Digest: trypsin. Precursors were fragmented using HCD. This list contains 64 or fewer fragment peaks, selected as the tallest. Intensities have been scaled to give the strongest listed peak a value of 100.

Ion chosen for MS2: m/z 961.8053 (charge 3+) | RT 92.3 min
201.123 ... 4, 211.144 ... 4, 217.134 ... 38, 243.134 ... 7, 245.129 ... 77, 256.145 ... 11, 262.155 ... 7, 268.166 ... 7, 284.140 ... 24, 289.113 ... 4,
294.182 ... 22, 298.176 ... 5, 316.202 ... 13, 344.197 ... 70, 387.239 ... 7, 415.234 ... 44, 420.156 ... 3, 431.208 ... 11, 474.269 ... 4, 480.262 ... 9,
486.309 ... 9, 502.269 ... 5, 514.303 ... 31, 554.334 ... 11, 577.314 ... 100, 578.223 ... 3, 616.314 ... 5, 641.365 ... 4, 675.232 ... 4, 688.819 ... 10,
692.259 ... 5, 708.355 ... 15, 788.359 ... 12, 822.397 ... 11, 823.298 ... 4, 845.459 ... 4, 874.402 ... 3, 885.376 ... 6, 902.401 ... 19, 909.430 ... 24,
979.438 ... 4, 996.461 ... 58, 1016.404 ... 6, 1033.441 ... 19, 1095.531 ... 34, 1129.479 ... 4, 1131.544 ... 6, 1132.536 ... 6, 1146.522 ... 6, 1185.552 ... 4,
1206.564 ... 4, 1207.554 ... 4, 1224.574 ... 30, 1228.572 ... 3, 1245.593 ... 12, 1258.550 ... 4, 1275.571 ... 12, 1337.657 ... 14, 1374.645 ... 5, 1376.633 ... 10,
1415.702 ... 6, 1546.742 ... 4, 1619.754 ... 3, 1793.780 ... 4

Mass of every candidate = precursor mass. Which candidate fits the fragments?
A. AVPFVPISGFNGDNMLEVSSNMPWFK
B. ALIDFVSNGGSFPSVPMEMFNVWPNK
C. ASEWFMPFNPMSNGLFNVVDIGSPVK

Answer: A
The counts of b and y ions that match are 16 for A, 0 for B and 0 for C.

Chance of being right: 99%
Peak annotations: 201.123 is internal IS, 211.144 is internal PI, 217.134 is internal PF-CO, 243.134 is internal LE, 245.129 is internal PF, 256.145 is internal PW-CO, 268.166 is b3, 284.140 is internal PW, 289.113 is internal SSN, 294.182 is y2, 298.176 is internal PIS, 344.197 is internal VPF, 387.239 is a4, 415.234 is b4, 420.156 is internal SSNM, 431.208 is internal PWF, 480.262 is y3, 486.309 is a5, 502.269 is internal PISGF, 514.303 is b5, 554.334 is internal PFVPI, 577.314 is y4, 616.314 is internal PISGFN, 641.365 is internal PFVPIS, 708.355 is y5, 822.397 is y6, 909.430 is y7, 979.438 is y8-NH3, 996.461 is y8, 1095.531 is y9, 1185.552 is y21²⁺, 1206.564 is y10-H2O, 1207.554 is y10-NH3, 1224.574 is y10, 1337.657 is y11, 1415.702 is b14, 1546.742 is b15